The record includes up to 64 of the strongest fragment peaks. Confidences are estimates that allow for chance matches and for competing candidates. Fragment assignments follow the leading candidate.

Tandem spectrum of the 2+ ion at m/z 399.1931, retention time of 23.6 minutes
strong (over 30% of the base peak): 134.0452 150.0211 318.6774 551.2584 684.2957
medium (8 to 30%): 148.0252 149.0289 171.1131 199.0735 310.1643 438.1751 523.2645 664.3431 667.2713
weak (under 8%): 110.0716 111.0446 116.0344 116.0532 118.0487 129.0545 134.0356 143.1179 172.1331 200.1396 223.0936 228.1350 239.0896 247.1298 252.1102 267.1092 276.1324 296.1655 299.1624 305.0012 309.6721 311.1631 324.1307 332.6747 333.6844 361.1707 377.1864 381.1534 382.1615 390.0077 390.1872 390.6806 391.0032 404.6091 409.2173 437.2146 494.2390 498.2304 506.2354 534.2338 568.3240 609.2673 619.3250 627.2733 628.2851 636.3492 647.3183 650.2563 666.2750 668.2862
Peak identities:
134.0452 y1+ +N[Deamidated]
247.1298 y2+ +I
361.1707 y3+ +N
498.2304 y4+ +H
627.2733 y5+ +E
684.2957 y6+ +G
171.1131 b2+ +LG
437.2146 b4+ +EH
551.2584 b5+ +N
276.1324 b5++
664.3431 b6+ +I
332.6747 b6++
116.0344 y1-H2O+
609.2673 y5-H2O+
667.2713 y6-NH3+
534.2338 b5-NH3+
647.3183 b6-NH3+
143.1179 a2+
409.2173 a4+
523.2645 a5+
636.3492 a6+
390.1872 precursor-H2O++
390.6806 precursor-NH3++
200.1396 int NI-CO
228.1350 int NI
252.1102 int HN
267.1092 int EH
324.1307 int GEH
381.1534 int EHN
438.1751 int GEHN
494.2390 int EHNI
110.0716 imm H
ID: LGEHNIN[Deamidated] (firm, 99%)
Mods: deamidation on N7
Chemical formula: C33H52N10O13
Cleavages seen: 6 of 6
Neutral mass: 796.372 Da
Residues whose order the peaks leave open: none

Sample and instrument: In terms of species, the sample is from Homo sapiens. Fragmentation | HCD.